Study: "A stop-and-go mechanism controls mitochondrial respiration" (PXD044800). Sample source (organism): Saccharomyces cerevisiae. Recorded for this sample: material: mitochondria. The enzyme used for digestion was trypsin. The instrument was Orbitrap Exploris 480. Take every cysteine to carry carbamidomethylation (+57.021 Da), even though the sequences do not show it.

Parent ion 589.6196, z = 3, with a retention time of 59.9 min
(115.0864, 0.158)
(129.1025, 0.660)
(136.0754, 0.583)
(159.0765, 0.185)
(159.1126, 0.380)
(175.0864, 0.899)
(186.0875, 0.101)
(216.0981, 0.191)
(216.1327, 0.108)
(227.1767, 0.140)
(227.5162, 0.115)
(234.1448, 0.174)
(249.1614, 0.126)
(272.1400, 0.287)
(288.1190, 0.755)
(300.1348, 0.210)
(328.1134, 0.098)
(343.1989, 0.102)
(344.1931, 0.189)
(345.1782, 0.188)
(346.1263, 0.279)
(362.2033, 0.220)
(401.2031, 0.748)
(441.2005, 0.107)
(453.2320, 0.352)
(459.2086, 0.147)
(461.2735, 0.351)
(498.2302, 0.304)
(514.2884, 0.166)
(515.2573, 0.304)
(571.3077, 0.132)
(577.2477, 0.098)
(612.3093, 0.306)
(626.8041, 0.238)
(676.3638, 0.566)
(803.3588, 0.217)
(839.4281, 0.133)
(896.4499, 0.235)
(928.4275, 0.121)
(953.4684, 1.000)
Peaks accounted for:
  234.1448 y(2) +SK
  362.2033 y(3) +Q
  461.2735 y(4) +V
  676.3638 y(6) +SQ
  839.4281 y(7) +Y
  896.4499 y(8) +G
  953.4684 y(9) +G
  626.8041 y(11)++ +PW[Oxidation]
  216.1327 b(2) +SK
  515.2573 b(5) +NAN
  612.3093 b(6) +P
  928.4275 b(9) +W[Oxidation]GG
  129.1025 y(1)-H2O
  344.1931 y(3)-H2O
  345.1782 y(3)-NH3
  498.2302 b(5)-NH3
  186.0875 NA internal
  216.0981 SQ internal
  272.1400 PW[Oxidation]-CO internal
  300.1348 PW[Oxidation] internal
  136.0754 imm(Y)
Possible peptides:
#1 SKNANPW[Oxidation]GGYSQVQSK	90%
Mods: oxidation on W7
Formula: C76H115N23O26
Monoisotopic mass: 1765.8384 Da
Matched intensity: 55%
Bond coverage: 10 of 15
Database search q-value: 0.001
Neutral mass: 1765.837 Da